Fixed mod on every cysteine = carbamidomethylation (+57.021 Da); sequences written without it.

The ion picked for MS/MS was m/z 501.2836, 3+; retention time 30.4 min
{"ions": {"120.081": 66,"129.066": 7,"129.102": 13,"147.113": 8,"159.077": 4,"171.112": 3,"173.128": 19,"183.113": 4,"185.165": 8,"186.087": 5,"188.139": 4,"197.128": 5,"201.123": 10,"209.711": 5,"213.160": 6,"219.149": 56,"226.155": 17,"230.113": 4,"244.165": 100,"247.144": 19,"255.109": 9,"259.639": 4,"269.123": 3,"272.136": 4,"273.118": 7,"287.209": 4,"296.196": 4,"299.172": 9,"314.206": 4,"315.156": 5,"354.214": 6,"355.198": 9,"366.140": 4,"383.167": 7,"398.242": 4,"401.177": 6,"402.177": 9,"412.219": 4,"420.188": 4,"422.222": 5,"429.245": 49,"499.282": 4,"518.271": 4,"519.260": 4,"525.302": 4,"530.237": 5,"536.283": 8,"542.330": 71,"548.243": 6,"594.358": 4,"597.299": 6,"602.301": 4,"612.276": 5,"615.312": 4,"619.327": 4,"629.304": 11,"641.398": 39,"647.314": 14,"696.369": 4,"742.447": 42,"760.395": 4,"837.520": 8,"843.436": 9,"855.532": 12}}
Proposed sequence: VFGGGTQLTVLGQPK
Certainty: 99%
Other contenders: none in contention
PTMs: none | Formula: C68H112N18O20 | Calculated monoisotopic mass: 1500.8300 Da | Mass error: -0.7 ppm | Backbone bonds with an ion: 9 of 14 | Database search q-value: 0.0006 | Observed mass: 1500.829 Da | Termini: one end was not made by the enzyme
Fragment matches: 120.081 [Imm-F], 129.102 [y1-18], 147.113 [y1], 159.077 [int. GT], 171.112 [int. LG], 173.128 [int. TV-28], 183.113 [int. TV-18], 185.165 [int. VL-28], 186.087 [int. GQ], 201.123 [int. TV], 213.160 [int. VL], 219.149 [a2], 226.155 [y2-18], 230.113 [int. TQ], 244.165 [y2], 247.144 [b2], 273.118 [int. GGGT], 296.196 [int. LTV-18], 299.172 [int. LGQ], 314.206 [int. LTV], 354.214 [y3-18], 355.198 [y3-17], 398.242 [int. VLGQ], 412.219 [y4-17], 429.245 [y4], 519.260 [b6], 525.302 [y5-17], 542.330 [y5], 629.304 [b7-18], 641.398 [y6], 647.314 [b7], 742.447 [y7], 760.395 [b8], 837.520 [y8-18], 843.436 [b9-18], 855.532 [y8]

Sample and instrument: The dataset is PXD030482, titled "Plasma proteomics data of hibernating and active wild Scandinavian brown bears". The sample is from Ursus arctos arctos. Experimental condition: material: blood plasma (EDTA); extract: 50K MWCO filter permeate. Enzymatic digestion was performed using trypsin. Measured on Q Exactive HF (HCD).